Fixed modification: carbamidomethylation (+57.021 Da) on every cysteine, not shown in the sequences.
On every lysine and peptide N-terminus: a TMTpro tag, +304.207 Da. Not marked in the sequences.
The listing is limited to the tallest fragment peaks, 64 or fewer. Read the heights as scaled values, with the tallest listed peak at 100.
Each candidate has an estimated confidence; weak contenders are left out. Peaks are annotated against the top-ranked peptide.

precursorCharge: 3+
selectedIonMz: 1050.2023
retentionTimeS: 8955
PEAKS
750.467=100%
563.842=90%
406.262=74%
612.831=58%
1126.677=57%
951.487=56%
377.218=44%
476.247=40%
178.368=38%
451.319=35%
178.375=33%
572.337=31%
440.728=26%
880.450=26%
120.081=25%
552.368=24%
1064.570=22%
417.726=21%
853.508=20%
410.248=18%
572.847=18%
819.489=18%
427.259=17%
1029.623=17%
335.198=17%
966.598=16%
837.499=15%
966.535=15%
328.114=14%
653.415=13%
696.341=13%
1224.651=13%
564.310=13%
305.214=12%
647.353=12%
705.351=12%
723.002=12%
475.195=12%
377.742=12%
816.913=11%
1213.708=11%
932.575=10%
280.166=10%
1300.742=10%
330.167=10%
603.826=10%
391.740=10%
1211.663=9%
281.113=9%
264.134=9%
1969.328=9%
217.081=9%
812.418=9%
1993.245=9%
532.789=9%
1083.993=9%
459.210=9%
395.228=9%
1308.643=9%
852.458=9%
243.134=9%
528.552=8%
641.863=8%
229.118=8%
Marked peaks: y1 (451.319), y2 (552.368), y3 (653.415), y4 (750.467), y7++ (564.310), y8 (1224.651), y8++ (612.831), b1 (406.262), b5 (880.450), b6 (951.487), b7 (1064.570), b9 (1308.643), y5-H3PO4 (819.489), y5-H3PO4++ (410.248), y6-H3PO4 (932.575), y7-H3PO4 (1029.623), y8-H3PO4 (1126.677), y8-H3PO4++ (563.842), y8-H2O++ (603.826), y9-H3PO4 (1213.708), y10-H3PO4 (1300.742), y12-NH3++ (812.418), b3-H3PO4 (572.337), b6-H3PO4 (853.508), b7-H3PO4 (966.598), a5 (852.458), internal-DT (217.081), internal-VE (229.118), internal-LE (243.134), internal-TVE (330.167), internal-SPPL (395.228), internal-LEDT (459.210), internal-PS[+79.9663]PL (475.195), tag ion (305.214)
Leading candidate: TPS[+79.9663]PLALEDTVELSSPPLS[+79.9663]PTTK
Confidence: near certain, 98%
Mass error: -1.3 ppm
Explained intensity: 63%
Bonds covered: 11 of 22
From protein: Lymphocyte-specific protein 1 (Lsp1, P19973)
Species: Mus musculus
Precursor neutral mass: 3147.585 Da
Order taken from the database: P2-L5, E8-D9, T10-S15, P17-S19

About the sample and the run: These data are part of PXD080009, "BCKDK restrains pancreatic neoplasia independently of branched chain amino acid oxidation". The biological source of the sample is Mus musculus. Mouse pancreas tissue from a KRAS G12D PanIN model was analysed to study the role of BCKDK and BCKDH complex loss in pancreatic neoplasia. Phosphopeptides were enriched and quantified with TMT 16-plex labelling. Sample details: material: pancreas tissue; extract: phosphopeptide enrichment (Fe-NTA). Cleavage enzyme: trypsin. The spectra come from Orbitrap Fusion Lumos, and fragmentation was by HCD.